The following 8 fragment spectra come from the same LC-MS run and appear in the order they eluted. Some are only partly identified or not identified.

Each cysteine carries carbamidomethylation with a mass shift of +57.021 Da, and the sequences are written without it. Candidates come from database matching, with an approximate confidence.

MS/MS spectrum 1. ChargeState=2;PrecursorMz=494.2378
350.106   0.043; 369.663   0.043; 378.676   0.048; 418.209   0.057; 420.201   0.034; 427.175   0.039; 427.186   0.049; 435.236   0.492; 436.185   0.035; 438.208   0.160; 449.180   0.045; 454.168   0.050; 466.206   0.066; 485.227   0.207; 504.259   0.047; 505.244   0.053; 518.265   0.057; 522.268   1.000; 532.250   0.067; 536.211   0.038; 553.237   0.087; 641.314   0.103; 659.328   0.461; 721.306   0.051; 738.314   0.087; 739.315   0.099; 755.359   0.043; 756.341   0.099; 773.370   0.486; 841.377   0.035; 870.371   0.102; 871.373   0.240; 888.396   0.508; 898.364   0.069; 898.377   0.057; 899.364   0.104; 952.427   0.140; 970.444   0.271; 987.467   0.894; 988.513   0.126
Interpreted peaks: y3 +PYR 435.236, y4 +S 522.268, y5 +H 659.328, y6 +N 773.370, y7 +D 888.396, b4 466.206, b5 +S 553.237, y3-NH3 418.209, y4-H2O 504.259, y4-NH3 505.244, y5-H2O 641.314, y6-H2O 755.359, y6-NH3 756.341, y6-NH3 2+ 378.676, y7-NH3 871.373, y7-NH3 2+ 436.185, b4-NH3 449.180, b5-NH3 536.211, a4 438.208, parent-H2O 2+ 485.227, parent 987.467, internal DNHS 454.168
Top candidate: VDNHSPYR (99%)
Modifications: none; Chemical formula: C42H62N14O14

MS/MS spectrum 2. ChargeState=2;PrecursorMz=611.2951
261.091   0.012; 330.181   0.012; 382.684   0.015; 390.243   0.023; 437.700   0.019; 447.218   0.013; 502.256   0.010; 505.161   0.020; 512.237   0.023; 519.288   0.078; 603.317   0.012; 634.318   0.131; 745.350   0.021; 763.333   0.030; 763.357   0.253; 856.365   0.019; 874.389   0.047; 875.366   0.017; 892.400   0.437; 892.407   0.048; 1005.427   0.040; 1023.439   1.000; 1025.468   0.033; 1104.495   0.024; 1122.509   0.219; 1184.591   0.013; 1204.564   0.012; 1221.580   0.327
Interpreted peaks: y3 +KSR 390.243, y4 +E 519.288, y5 +D 634.318, y6 +E 763.357, y7 +E 892.400, y8 +M 1023.439, y9 +V 1122.509, b3 +VVM 330.181, y4-NH3 502.256, y6-H2O 745.350, y7-H2O 874.389, y7-NH3 875.366, y7-H2O 2+ 437.700, y8-H2O 1005.427, y9-H2O 1104.495, parent 1221.580, internal ME 261.091, internal MEED 505.161
Top candidate: VVMEEDEKSR (99%)
Modifications: none; Chemical formula: C49H84N14O20S

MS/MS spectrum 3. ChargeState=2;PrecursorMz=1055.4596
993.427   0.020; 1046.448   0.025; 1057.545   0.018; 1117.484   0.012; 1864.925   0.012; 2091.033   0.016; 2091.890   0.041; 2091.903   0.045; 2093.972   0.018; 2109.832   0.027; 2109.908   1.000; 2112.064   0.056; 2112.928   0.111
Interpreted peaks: y8 993.427, b9 1117.484, parent-H2O 2+ 1046.448, parent 2109.908
Top candidate: EYYFDDKGVPFTDNDER (60%)

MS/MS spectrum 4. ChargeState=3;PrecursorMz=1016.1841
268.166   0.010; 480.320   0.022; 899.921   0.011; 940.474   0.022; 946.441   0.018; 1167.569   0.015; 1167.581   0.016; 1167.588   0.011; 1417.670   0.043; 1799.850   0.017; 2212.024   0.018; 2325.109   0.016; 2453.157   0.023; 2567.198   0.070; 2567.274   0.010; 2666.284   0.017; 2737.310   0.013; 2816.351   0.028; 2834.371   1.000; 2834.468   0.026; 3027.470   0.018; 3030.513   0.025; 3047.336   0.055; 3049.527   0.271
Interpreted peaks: y9 1167.569, y14 2+ 899.921, y17 +EFH 2212.024, y18 +I 2325.109, y19 +Q 2453.157, y20 +N 2567.198, y21 +V 2666.284, y22 +A 2737.310, y23 +P 2834.371, y23 2+ 1417.670, b5 480.320, b16 2+ 940.474, y23-H2O 2816.351, internal VPA 268.166
Top candidate: IVPAVNQIEFHPGYWQPELTEYCKK (90%)
Modifications: only the fixed ones; Chemical formula: C142H208N34O39S

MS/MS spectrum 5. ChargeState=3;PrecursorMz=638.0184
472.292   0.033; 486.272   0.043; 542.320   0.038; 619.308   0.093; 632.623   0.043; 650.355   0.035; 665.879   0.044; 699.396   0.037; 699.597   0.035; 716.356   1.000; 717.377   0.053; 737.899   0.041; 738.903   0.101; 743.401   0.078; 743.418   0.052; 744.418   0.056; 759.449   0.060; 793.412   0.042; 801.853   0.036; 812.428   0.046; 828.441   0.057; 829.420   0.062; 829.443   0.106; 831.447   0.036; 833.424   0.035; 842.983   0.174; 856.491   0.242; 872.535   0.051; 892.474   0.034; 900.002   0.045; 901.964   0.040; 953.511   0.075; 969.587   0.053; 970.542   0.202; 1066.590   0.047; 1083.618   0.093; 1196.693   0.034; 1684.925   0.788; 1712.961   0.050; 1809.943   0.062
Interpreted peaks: y5 619.308, y6 +P 716.356, y7 +L 829.443, y12 2+ 737.899, y14 +PI 1684.925, y14 2+ 842.983, y15 2+ +N 900.002, b8 970.542, b9 +I 1083.618, b9 2+ 542.320, b10 +L 1196.693, y7-NH3 812.428, b8-NH3 953.511, b9-NH3 1066.590
Top candidate: INPIKFQEILPTDIDR (90%)
Modifications: none; Chemical formula: C87H142N22O26

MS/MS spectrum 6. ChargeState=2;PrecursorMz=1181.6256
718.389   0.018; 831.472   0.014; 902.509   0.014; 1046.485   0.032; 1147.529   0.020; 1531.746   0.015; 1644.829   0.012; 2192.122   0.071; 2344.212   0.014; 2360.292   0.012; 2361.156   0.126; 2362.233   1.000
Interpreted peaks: y9 1046.485, y10 +T 1147.529, y14 1531.746, y15 +L 1644.829, y20 2192.122, b7 718.389, b8 +L 831.472, b9 +A 902.509, parent 2362.233
Top candidate: AVPLAEHLASILTPEFANDPEK (90%)
Modifications: none; Chemical formula: C107H168N26O34

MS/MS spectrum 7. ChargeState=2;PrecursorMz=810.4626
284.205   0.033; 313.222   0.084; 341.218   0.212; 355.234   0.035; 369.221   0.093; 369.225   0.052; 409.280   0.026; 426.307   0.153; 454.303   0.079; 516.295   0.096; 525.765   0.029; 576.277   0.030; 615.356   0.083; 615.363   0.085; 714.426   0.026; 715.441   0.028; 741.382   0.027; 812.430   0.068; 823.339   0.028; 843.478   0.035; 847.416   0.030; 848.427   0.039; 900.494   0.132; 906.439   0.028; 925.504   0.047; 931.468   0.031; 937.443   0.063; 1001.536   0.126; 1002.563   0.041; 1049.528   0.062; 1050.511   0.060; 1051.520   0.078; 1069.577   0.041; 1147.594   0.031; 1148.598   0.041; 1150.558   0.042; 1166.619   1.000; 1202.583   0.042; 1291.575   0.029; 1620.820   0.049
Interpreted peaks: y7 741.382, y8 +A 812.430, y9 +I 925.504, y11 +GS 1069.577, y12 +P 1166.619, b4 341.218, b5 +I 454.303, y12-H2O 1148.598, a4 313.222, a5 426.307
Top candidate: LAVGIPGSIAGFFATAK (90%)
Modifications: none; Chemical formula: C77H122N18O20

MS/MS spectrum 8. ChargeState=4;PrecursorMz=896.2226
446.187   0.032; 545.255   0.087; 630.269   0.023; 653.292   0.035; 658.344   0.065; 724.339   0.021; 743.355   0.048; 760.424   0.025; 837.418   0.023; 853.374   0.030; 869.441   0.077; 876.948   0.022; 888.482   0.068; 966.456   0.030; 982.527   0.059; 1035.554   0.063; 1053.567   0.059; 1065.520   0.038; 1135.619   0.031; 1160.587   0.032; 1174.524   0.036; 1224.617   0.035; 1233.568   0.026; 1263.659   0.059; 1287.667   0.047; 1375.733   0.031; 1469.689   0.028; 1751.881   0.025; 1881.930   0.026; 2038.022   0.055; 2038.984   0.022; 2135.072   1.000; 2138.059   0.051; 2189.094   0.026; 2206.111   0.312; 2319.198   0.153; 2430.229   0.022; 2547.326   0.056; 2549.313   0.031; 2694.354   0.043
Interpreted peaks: y10 1233.568, y12 +HV 1469.689, y15 2+ +GLI 876.948, y16 +E 1881.930, y18 +GV 2038.022, y19 +P 2135.072, y20 +A 2206.111, y21 +I 2319.198, y22 2+ +E 1224.617, y23 +V 2547.326, y24 +F 2694.354, b7 760.424, b9 +GA 888.482, b10 +F 1035.554, b12 +VE 1263.659, y20-NH3 2189.094, y22-H2O 2430.229
Top candidate: VVVLADYGAFVEIAPGVEGLIHVSEMSWSTHLR (90%)
Modifications: none; Chemical formula: C164H253N41O47S
Looks chimeric with: STEQVISENADLISFALYEM(ox)GIKI [z=3] - b4 446.187, b5 545.255, b6 658.344, y7 869.441, y8 982.527, y9 1053.567, b11 1174.524, y11 1287.667

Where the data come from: The specimen is from Chryseobacterium nematophagum. Sample details: material: culture supernatant (secreted proteins); time: overnight culture; extract: TCA precipitation. The peptides come from proteins digested with trypsin. The mass spectrometer was timsTOF HT.